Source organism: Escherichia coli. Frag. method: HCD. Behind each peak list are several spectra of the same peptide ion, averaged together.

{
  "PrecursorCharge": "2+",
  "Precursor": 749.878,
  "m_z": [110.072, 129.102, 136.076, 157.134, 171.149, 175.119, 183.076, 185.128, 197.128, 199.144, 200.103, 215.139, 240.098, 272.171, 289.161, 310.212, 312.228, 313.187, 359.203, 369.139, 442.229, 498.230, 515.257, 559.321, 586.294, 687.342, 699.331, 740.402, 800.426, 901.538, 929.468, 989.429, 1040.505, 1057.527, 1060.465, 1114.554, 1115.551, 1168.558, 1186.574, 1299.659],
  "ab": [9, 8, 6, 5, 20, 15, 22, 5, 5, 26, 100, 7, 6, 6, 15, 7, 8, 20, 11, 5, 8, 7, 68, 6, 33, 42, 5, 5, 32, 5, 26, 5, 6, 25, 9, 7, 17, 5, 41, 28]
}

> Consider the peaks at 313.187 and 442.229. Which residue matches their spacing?
Between the peaks lies a gap of 129.042, matching glutamate (E), for which the residue mass is 129.043.

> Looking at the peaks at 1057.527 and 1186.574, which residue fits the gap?
The separation is 129.047, consistent with glutamate (E) at residue mass 129.043.

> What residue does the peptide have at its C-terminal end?
Arginine, symbol R.

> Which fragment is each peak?
m/z 175.119: y1
m/z 289.161: y2
m/z 515.257: y4
m/z 586.294: y5
m/z 687.342: y6
m/z 800.426: y7
m/z 929.468: y8
m/z 1057.527: y9
m/z 1186.574: y10
m/z 1299.659: y11
m/z 200.103: b2
m/z 313.187: b3
m/z 442.229: b4
m/z 699.331: b6
m/z 498.230: y4-NH3
m/z 1040.505: y9-NH3
m/z 1168.558: y10-H2O
m/z 183.076: b2-NH3
m/z 197.128: internal LT-H2O
m/z 215.139: internal LT

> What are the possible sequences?
AQIEQELTAPENR (0.99)

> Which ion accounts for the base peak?
The annotation at m/z 200.103 is b2, which stands for the first 2 residues (AQ), charge 1+.

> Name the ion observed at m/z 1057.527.
m/z 1057.527: y9, the last 9 residues (QELTAPENR), charge 1+.